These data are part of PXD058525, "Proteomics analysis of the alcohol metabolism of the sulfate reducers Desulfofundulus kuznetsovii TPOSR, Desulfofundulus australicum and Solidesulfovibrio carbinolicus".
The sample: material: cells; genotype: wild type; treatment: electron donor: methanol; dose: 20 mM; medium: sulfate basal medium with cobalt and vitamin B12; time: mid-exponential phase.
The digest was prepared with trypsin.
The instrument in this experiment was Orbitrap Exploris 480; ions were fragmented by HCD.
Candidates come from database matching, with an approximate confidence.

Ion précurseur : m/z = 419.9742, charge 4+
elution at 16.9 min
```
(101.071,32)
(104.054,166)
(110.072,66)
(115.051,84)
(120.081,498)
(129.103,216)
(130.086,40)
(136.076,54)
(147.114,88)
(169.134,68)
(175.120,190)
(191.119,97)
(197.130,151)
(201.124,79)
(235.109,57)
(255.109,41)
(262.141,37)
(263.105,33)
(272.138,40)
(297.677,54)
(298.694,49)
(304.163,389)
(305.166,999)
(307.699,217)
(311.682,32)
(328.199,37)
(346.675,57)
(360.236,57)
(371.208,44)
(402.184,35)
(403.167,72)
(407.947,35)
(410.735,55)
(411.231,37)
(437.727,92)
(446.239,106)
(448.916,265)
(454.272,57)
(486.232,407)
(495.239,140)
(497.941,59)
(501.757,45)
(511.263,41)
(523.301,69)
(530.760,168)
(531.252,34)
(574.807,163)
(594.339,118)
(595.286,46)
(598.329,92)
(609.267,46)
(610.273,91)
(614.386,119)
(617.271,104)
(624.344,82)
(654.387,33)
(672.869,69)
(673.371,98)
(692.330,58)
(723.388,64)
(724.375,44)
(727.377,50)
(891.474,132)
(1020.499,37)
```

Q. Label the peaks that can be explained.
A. 115.051 is b2, 120.081 is immonium F, 129.103 is y1-18, 130.086 is y1-17, 136.076 is immonium Y, 147.114 is y1, 297.677 is y5^2, 360.236 is y3, 437.727 is y8-17^2, 446.239 is y8^2, 448.916 is y12^3, 454.272 is internal PVKE, 497.941 is y13^3, 501.757 is y9-18^2, 511.263 is b6-18, 523.301 is y4, 574.807 is y10^2, 594.339 is y5, 624.344 is y11^2, 672.869 is y12^2, 673.371 is y12^2+i, 723.388 is y6, 891.474 is y8

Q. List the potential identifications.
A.
- GGAFPVKEPAEAYGRK (confidence 90%)

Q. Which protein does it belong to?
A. Phage repressor protein (C3Y92_11350, A0A4P6HKM5, Solidesulfovibrio carbinolicus), residues 86 to 101.

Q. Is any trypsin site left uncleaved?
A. No cut occurred after K7 and R15, so the count is 2.

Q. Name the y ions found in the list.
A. y1, y3, y4, y5, y6, y8, y10, y11, y12 and y13.